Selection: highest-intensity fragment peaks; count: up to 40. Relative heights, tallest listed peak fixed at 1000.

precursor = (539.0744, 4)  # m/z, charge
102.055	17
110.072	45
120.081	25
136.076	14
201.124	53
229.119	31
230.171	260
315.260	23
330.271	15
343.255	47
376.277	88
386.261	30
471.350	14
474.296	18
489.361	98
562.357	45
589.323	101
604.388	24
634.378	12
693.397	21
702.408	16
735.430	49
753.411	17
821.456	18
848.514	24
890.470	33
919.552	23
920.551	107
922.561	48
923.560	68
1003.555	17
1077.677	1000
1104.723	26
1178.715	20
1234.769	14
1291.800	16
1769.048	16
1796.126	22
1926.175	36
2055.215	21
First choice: VEEFK(tmt)LK(tmt)QMWK(tmt)
Confidence: 90%
Error: -0.1 ppm; Intensity explained: 24%; Protein match: Isocitrate dehydrogenase [NADP] cytoplasmic (IDH1, O75874); Protein positions: 83-93; Observed mass: 2152.268 Da; Residues the ladder does not order: V1-E2, F4-K5
Ions assigned: 102.055 immonium E, 120.081 immonium F, 201.124 a2, 229.119 b2, 230.171 whole tag, 376.277 y1, 562.357 y2, 693.397 y3, 821.456 y4, 1178.715 y5, 1291.800 y6, 1796.126 y8

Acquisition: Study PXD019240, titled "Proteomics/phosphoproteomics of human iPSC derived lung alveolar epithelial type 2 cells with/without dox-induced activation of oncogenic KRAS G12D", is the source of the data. Species sampled: Homo sapiens. The sample: strain: iPSC line with NKX2-1 GFP and SFTPC tdTomato reporters; material: iPSC-derived alveolar epithelial type 2 cells; genotype: doxycycline-inducible KRAS G12D in AAVS1; extract: whole proteome; tmt mix: doxycycline vs vehicle. Proteolysis was carried out with trypsin. For these measurements the instrument was Q Exactive HF-X. Multiply charged fragments may be listed at their singly charged m/z, since the data were charge-deconvoluted.